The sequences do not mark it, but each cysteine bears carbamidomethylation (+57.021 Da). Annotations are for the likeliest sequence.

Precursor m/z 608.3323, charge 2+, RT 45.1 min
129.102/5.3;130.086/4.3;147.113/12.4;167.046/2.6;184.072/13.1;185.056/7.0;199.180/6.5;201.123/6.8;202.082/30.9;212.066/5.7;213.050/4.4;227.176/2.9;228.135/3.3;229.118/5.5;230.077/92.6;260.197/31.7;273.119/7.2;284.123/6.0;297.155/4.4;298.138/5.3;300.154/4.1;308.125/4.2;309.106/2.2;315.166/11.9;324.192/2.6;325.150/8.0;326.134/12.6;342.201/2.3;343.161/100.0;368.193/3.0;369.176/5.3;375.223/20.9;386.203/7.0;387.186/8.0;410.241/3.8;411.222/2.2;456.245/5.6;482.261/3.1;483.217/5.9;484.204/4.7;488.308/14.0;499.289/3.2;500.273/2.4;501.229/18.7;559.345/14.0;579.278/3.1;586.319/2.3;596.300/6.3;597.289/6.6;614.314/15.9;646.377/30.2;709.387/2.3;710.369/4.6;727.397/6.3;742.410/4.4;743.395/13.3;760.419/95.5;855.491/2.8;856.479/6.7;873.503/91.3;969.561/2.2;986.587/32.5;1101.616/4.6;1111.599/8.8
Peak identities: 129.102: y1-H2O, 130.086: y1-NH3, 147.113: y1, 199.180: internal LL-CO, 201.123: internal DL-CO, 202.082: a2, 212.066: b2-H2O, 213.050: b2-NH3, 227.176: internal LL, 228.135: internal LN, 229.118: internal DL, 230.077: b2, 260.197: y2, 273.119: internal NSA, 300.154: internal ALD, 315.166: a3, 325.150: b3-H2O, 326.134: b3-NH3, 342.201: internal DLL, 343.161: b3, 375.223: y3, 386.203: internal LNSA, 387.186: internal SALD, 456.245: b4, 488.308: y4, 559.345: y5, 646.377: y6, 742.410: y7-H2O, 743.395: y7-NH3, 760.419: y7, 855.491: y8-H2O, 856.479: y8-NH3, 873.503: y8, 969.561: y9-NH3, 986.587: y9, 1101.616: y10
Interpretation: NDLLNSALDIK
Chance of being right: 99%
Mods: none; Chemical formula: C52H90N14O19; Theoretical neutral mass: 1214.6507 Da; Cleavages seen: 10 of 10

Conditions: Experimental condition: run type: standard. Method used for fragmentation: HCD. Sample: chemically synthesised peptides.